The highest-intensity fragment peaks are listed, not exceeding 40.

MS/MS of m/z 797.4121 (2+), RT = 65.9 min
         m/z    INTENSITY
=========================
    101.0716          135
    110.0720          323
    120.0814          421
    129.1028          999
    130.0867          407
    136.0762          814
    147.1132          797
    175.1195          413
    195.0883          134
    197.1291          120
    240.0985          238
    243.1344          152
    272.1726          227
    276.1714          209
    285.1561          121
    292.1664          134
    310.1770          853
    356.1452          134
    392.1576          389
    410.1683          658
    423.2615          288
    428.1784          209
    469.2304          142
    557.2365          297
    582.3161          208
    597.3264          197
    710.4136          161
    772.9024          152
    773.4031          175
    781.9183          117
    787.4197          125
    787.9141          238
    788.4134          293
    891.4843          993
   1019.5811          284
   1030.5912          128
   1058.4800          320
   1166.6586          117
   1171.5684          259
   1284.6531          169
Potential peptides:
* (pyro)-QQSTFKPEEILYK	99%
Matched intensity: 76%
Backbone bonds with an ion: 8 of 12
Taxon: Homo sapiens
Labelled peaks: immonium Q (101.0716) | immonium F (120.0814) | y1-H2O (129.1028) | y1-NH3 (130.0867) | immonium Y (136.0762) | y1 (147.1132) | b2 (240.0985) | internal EI (243.1344) | internal FK (276.1714) | y2-H2O (292.1664) | y2 (310.1770) | internal PEE (356.1452) | b4-H2O (410.1683) | y3 (423.2615) | b4 (428.1784) | internal PEEI (469.2304) | b5-H2O (557.2365) | internal PEEIL (582.3161) | parent-H2O 2+ (788.4134) | y7 (891.4843) | y8 (1019.5811) | b9 (1058.4800) | y9 (1166.6586) | b10 (1171.5684) | b11 (1284.6531)

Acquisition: Source species: Homo sapiens. Recorded for this sample: material: bladder tissue; method: LC-MS/MS, Q Exactive HF. For these spectra the fragmentation method was HCD.